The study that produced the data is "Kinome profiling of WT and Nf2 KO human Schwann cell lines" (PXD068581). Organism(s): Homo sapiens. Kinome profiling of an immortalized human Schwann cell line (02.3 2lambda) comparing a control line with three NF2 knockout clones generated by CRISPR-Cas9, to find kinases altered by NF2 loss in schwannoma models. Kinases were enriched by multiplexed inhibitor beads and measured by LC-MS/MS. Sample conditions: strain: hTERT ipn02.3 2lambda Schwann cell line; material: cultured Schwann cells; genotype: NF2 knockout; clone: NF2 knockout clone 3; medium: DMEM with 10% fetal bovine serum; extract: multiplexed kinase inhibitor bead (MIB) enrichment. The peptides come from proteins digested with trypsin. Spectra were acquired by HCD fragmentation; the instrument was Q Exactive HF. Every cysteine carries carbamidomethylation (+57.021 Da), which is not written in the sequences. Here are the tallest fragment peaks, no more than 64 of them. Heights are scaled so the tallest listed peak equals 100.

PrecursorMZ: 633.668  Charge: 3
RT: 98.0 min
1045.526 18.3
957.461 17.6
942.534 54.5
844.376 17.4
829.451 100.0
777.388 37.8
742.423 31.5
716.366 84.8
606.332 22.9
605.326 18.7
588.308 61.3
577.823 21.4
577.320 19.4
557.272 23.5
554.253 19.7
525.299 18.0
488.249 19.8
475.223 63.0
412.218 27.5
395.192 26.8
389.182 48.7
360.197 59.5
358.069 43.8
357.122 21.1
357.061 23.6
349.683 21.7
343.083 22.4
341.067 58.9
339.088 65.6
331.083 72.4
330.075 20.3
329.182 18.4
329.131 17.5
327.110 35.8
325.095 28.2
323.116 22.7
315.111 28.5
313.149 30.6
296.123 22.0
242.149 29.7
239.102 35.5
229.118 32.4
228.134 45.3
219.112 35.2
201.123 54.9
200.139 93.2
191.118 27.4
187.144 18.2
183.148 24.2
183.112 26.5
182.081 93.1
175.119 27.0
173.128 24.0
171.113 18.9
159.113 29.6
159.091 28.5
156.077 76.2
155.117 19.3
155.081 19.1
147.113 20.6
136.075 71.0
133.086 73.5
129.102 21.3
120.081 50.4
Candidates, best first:
1) NLTTDNANILLQIDNAR, 0.99
Explained intensity: 29%
Source protein: Keratin, type I cytoskeletal 10 (KRT10, P13645)
Observed mass: 1897.982 Da
Peptide ends: one end was not made by the enzyme
Order not shown by the fragments: N1-L2, T4-N8, N15-A16
Peak labels: y(1)+ 175.119, a(2)+ 200.139, b(2)+ 228.134, b(3)+ 329.182, y(6)-H2O++ 349.683, y(3)+ 360.197, b(4)-H2O+ 412.218, y(4)+ 475.223, y(5)+ 588.308, y(6)+ 716.366, y(7)+ 829.451, b(8)+ 844.376, y(8)+ 942.534, b(9)+ 957.461